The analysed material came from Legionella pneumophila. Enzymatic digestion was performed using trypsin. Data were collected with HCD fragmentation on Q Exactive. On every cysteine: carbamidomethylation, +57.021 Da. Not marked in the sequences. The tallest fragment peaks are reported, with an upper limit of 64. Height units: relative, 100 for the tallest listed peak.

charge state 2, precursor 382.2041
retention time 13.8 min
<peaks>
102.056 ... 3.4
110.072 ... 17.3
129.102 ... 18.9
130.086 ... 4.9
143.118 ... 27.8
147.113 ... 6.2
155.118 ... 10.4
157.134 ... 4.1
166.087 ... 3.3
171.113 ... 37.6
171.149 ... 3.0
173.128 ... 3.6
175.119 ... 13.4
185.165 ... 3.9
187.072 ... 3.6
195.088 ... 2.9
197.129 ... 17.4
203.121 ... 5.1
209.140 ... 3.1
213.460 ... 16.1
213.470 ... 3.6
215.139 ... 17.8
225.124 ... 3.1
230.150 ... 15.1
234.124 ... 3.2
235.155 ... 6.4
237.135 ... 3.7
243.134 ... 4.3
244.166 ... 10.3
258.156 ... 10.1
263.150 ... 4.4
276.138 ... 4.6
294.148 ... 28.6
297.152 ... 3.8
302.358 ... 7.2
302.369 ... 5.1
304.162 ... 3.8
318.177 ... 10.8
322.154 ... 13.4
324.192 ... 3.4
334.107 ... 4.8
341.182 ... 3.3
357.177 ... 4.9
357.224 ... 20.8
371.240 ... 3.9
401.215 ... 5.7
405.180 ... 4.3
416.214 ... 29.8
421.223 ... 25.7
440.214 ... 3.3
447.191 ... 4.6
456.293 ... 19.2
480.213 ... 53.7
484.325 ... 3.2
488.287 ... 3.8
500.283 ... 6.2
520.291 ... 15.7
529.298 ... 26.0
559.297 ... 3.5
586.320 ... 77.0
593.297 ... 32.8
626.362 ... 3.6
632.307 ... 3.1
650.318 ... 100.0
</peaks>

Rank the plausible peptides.
LGLGEM[Oxidation]K (firm)

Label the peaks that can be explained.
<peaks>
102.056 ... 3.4 imm. E
110.072 ... 17.3 ?
129.102 ... 18.9 y1-H2O
130.086 ... 4.9 y1-NH3
143.118 ... 27.8 a2
147.113 ... 6.2 y1
155.118 ... 10.4 ?
157.134 ... 4.1 ?
166.087 ... 3.3 ?
171.113 ... 37.6 b2
171.149 ... 3.0 ?
173.128 ... 3.6 ?
175.119 ... 13.4 ?
185.165 ... 3.9 ?
187.072 ... 3.6 ?
195.088 ... 2.9 ?
197.129 ... 17.4 ?
203.121 ... 5.1 ?
209.140 ... 3.1 ?
213.460 ... 16.1 ?
213.470 ... 3.6 ?
215.139 ... 17.8 ?
225.124 ... 3.1 ?
230.150 ... 15.1 y2-CH4SO
234.124 ... 3.2 ?
235.155 ... 6.4 ?
237.135 ... 3.7 ?
243.134 ... 4.3 ?
244.166 ... 10.3 ?
258.156 ... 10.1 ?
263.150 ... 4.4 ?
276.138 ... 4.6 y2-H2O
294.148 ... 28.6 y2
297.152 ... 3.8 y5++
302.358 ... 7.2 ?
302.369 ... 5.1 ?
304.162 ... 3.8 ?
318.177 ... 10.8 ?
322.154 ... 13.4 ?
324.192 ... 3.4 ?
334.107 ... 4.8 internal GEM[Oxidation]
341.182 ... 3.3 ?
357.177 ... 4.9 internal GLGE
357.224 ... 20.8 ?
371.240 ... 3.9 ?
401.215 ... 5.7 ?
405.180 ... 4.3 y3-H2O
416.214 ... 29.8 y4-CH4SO
421.223 ... 25.7 ?
440.214 ... 3.3 ?
447.191 ... 4.6 internal LGEM[Oxidation]
456.293 ... 19.2 ?
480.213 ... 53.7 y4
484.325 ... 3.2 ?
488.287 ... 3.8 ?
500.283 ... 6.2 ?
520.291 ... 15.7 ?
529.298 ... 26.0 y5-CH4SO
559.297 ... 3.5 ?
586.320 ... 77.0 y6-CH4SO
593.297 ... 32.8 y5
626.362 ... 3.6 ?
632.307 ... 3.1 y6-H2O
650.318 ... 100.0 y6
</peaks>

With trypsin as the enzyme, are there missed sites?
No, none.

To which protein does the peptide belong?
Pilus assembly protein FimV (O6C86_06770, A0AAP3HD63), residues 22 to 28; number of other genes with the same peptide: 4.

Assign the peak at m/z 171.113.
Assignment for m/z 171.113: b2, i.e. the first 2 residues (LG), charge 1+.